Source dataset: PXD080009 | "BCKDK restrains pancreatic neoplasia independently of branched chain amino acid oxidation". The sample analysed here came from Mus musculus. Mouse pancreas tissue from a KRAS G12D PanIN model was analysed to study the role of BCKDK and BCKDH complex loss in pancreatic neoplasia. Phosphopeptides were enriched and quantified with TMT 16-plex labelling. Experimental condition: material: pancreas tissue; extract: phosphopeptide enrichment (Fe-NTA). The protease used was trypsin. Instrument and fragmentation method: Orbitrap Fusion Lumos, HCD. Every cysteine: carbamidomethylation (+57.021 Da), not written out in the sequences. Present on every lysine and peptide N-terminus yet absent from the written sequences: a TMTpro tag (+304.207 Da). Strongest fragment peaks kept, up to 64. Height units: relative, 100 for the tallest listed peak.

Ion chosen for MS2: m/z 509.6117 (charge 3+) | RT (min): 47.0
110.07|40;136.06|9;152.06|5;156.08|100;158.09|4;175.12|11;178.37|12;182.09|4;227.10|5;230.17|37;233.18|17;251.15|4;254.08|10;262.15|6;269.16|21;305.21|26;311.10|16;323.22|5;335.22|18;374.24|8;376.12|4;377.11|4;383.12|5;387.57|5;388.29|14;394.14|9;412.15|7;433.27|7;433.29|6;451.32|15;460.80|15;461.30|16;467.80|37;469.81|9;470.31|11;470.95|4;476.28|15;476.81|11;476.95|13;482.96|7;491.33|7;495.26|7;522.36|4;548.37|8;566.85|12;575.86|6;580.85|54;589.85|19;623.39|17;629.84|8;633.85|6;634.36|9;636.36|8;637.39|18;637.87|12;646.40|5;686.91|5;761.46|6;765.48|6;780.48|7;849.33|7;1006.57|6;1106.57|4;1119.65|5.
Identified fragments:
156.08: y1
269.16: y2
495.26: y4
433.27: b1
433.29: b2²⁺
629.84: b5²⁺
251.15: y2-H2O
467.80: b3-H3PO4²⁺
580.85: b5-H3PO4²⁺
637.39: b6-H3PO4²⁺
476.95: parent-H3PO4³⁺
110.07: immonium H
305.21: whole tag
Peptide candidates:
- QKS(ph)PEIH (99%)
Theoretical neutral mass: 1525.8151 Da
Precursor mass error: -1.2 ppm
Explained intensity: 42%
Organism: Mus musculus
Measured neutral mass: 1525.813 Da
Cleavage: one end was not made by the enzyme